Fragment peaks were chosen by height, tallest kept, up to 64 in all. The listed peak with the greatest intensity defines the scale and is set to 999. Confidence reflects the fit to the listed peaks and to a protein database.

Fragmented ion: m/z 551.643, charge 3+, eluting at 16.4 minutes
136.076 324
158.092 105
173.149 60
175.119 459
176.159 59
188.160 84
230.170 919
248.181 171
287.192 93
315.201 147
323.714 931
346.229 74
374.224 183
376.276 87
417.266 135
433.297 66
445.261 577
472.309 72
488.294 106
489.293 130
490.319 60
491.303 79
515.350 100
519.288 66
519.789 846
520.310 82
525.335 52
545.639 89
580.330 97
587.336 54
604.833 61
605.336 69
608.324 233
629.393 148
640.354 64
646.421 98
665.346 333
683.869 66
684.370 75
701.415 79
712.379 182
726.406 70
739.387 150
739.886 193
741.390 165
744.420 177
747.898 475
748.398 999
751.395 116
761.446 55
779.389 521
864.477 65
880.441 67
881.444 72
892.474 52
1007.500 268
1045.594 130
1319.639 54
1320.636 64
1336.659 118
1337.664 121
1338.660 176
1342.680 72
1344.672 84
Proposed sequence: [TMT6plex]-GSAYGNIDNK[TMT6plex]R (prob. 99%)
Mods: a TMT 6/10/11-plex tag on the N-terminus and a TMT 6/10/11-plex tag on K10 | Elemental formula: C65[13C]8H119N19[15N]2O22 | Theoretical neutral mass: 1651.9048 Da | Explained intensity: 58% | Observed mass: 1651.907 Da | Stretches of unproven order: N9-K10
Fragment annotation: 136.076 immonium Y | 158.092 y1-17 | 175.119 y1 | 230.170 intact tag | 287.192 b1 | 315.201 y3-17(2+) | 323.714 y3(2+) | 346.229 a2 | 374.224 b2 | 417.266 a3 | 445.261 b3 | 472.309 int. NK[TMT6plex] | 515.350 y2-17 | 545.639 precursor-18(3+) | 580.330 a4 | 587.336 int. DNK[TMT6plex] | 604.833 y8(2+) | 605.336 y8(2+) isotope | 608.324 b4 | 629.393 y3-17 | 640.354 y9(2+) | 646.421 y3 | 665.346 b5 | 683.869 y10(2+) | 684.370 y10(2+) isotope | 744.420 y4-17 | 751.395 a6 | 761.446 y4 | 779.389 b6 | 864.477 a7 | 892.474 b7 | 1007.500 b8 | 1045.594 y7

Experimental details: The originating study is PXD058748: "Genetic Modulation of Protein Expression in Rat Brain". The sample material stems from Rattus norvegicus. Conditions of this sample: material: whole brain. Proteins were subjected to digestion with trypsin. How were the spectra acquired? On Orbitrap Fusion, using HCD.